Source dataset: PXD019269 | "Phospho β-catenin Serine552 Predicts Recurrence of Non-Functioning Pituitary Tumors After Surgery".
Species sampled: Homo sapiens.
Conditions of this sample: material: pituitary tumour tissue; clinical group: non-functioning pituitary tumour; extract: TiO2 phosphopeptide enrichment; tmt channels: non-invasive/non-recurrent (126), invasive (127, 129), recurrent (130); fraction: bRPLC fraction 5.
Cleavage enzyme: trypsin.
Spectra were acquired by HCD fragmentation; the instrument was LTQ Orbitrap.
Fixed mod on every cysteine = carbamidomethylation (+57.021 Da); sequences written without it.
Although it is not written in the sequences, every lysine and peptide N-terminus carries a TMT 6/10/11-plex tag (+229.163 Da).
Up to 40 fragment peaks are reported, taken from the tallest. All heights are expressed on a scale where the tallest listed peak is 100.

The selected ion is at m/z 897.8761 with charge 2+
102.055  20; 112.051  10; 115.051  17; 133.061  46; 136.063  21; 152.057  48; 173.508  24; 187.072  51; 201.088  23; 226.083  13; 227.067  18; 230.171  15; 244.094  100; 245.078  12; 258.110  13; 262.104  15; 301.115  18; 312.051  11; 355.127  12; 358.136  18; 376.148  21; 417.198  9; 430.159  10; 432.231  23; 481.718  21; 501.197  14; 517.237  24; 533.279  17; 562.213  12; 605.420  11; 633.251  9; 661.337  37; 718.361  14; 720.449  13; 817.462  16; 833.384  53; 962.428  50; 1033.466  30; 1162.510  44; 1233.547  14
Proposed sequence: SDTQGDEAEAGEGGEN
Match probability: 0.99
Modifications: only the fixed ones
Monoisotopic mass: 1793.7390 Da
Mass error: -0.8 ppm
Intensity explained: 72%
Bond coverage: 12 of 15
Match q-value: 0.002
Source protein: 14-3-3 protein zeta/delta (YWHAZ, P63104)
Peptide ends: one end was not made by the enzyme
Interpreted peaks: 102.055 -> imm(E) | 115.051 -> y1-H2O | 133.061 -> y1 | 187.072 -> int GE | 201.088 -> int EA | 230.171 -> cleaved tag | 244.094 -> y2-H2O | 245.078 -> y2-NH3 | 258.110 -> int EAG | 262.104 -> y2 | 301.115 -> y3-H2O | 358.136 -> y4-H2O | 376.148 -> y4 | 430.159 -> int QGDE | 432.231 -> b2 | 533.279 -> b3 | 562.213 -> y6 | 633.251 -> y7 | 661.337 -> b4 | 718.361 -> b5 | 833.384 -> b6 | 962.428 -> b7 | 1033.466 -> b8 | 1162.510 -> b9 | 1233.547 -> b10